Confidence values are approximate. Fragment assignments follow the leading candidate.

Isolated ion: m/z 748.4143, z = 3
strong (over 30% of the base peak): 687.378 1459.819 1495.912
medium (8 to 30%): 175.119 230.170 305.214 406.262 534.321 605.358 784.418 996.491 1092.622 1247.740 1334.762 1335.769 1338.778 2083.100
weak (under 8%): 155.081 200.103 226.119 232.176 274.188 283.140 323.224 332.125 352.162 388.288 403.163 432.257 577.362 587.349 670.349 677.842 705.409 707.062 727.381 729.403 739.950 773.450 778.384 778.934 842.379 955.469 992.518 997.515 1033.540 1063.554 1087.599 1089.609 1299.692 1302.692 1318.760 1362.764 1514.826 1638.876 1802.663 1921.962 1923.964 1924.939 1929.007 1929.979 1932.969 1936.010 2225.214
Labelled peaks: no ion series assigned
Interpretation: none found
Observed mass: 2242.221 Da

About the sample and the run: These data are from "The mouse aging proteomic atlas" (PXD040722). This one is from Mus musculus. Recorded for this sample: strain: C57BL/6J; genotype: wild type; mixed in run: ages 6, 15, 24 and 30 months. Enzymatic digestion was performed using trypsin. The spectra were recorded on Orbitrap Fusion Lumos.